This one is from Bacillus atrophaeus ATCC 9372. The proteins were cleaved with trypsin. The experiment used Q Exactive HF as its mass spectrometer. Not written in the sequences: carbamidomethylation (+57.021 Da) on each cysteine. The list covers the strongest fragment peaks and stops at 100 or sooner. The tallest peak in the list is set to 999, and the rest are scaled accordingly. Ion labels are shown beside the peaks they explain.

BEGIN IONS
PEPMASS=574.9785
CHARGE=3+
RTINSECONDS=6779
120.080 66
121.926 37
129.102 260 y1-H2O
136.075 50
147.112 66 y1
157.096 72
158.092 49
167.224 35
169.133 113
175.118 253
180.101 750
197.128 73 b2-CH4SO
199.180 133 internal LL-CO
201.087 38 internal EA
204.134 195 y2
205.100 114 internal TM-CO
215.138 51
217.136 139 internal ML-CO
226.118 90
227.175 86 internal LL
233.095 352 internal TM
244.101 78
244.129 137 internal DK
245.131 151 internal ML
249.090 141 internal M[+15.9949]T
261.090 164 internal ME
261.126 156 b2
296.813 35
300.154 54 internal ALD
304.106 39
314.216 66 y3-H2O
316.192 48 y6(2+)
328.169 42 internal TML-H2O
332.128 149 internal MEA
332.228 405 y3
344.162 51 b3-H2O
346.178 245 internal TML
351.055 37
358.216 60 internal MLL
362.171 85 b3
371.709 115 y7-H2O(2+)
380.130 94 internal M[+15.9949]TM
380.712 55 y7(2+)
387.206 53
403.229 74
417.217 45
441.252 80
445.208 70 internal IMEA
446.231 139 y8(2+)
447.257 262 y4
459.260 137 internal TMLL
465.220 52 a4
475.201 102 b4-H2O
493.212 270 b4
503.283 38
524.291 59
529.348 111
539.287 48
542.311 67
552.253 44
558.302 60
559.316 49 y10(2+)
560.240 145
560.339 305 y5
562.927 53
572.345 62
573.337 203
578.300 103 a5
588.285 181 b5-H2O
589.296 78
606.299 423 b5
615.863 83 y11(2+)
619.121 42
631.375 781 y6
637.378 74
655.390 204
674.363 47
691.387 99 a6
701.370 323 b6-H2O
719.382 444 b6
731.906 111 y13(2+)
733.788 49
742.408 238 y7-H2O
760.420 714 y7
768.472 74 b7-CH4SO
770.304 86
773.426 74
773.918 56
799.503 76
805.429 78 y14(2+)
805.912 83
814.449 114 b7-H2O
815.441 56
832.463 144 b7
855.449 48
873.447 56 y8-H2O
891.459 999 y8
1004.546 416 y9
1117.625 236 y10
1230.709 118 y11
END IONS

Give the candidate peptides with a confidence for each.
#1 IM[+15.9949]TMLLIMEALDKGK (95%)
#2 IMTM[+15.9949]LLIMEALDKGK (5%)
Same sequence; the site is what is uncertain.

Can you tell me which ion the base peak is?
m/z 891.459 represents y8, namely the last 8 residues (MEALDKGK), charge 1+.

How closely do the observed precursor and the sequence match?
Expected m/z 574.9783; deviation +0.4 ppm.